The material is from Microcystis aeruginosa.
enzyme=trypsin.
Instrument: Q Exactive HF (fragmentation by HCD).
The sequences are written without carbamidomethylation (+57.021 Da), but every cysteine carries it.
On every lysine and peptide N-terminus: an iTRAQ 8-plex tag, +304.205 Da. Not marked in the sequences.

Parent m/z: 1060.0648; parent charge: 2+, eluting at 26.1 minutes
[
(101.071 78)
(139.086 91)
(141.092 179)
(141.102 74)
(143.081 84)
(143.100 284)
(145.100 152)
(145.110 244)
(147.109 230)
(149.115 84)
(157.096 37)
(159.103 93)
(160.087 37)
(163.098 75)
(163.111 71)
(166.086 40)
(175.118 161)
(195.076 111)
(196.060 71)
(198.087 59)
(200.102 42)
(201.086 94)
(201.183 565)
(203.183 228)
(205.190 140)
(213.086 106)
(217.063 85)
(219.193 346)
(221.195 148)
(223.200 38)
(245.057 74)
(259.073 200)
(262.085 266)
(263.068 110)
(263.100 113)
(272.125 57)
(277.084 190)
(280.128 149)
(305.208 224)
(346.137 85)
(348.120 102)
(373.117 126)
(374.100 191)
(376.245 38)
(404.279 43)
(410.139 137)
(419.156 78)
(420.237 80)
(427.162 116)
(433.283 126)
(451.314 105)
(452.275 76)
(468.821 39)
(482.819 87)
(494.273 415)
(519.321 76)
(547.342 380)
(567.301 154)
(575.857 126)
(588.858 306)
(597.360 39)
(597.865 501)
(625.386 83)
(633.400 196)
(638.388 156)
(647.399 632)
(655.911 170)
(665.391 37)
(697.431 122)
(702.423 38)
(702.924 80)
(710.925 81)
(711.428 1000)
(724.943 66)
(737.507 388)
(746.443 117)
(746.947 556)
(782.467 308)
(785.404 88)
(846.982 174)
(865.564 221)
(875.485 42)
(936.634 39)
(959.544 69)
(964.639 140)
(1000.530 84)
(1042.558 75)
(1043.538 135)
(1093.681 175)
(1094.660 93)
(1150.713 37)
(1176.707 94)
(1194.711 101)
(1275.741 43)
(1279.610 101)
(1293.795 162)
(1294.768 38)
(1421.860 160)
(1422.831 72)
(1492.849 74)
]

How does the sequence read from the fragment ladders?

The 2+ precursor at m/z 1060.0648 corresponds to a neutral mass of 2118.115 Da.

The y-ion series, read from the C-terminus, with a start of 19.018 (water plus a proton):
y1 166.086: +147.068 = F
y2 280.128: +114.042 = N
y3 427.162: +147.034 = M(+15.99)
From the last y ion to the intact peptide (MH+): 1691.96 = an unresolved gap

b series read N-terminus first; origin at a proton (1.007):
b1 737.507: +736.500 = K(+304.21) with the terminal +304.21
b2 865.564: +128.057 = Q
b3 964.639: +99.075 = V
b4 1093.681: +129.042 = E
b5 1194.711: +101.030 = T
b6 1293.795: +99.084 = V
b7 1421.860: +128.065 = Q

b 1421.860 plus y 427.162 differs from the neutral mass plus two protons by 271.11 = an unresolved gap

Combined: KQVETVQ[271.11 Da]M(+15.99)NF. These steps give only the mass of each gap.

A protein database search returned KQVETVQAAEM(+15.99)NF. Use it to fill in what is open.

Gap 271.11 -> AAE (271.117)
The peptide's calculated mass is 2118.124 Da.

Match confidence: 99%
Fragment annotation:
101.07,Imm-Q
166.09,y1
263.10,y2-NH3
272.13,internal AAE
280.13,y2
305.21,intact tag
348.12,internal AEM(+15.99)
410.14,y3-NH3
419.16,internal AAEM(+15.99)
427.16,y3
638.39,b6-H2O++
647.40,b6++
702.42,b7-H2O++
702.92,b7-NH3++
711.43,b7++
737.51,b1
746.95,b8++
782.47,b9++
846.98,b10++
865.56,b2
936.63,a3
964.64,b3
1093.68,b4
1176.71,b5-H2O
1194.71,b5
1293.80,b6
1421.86,b7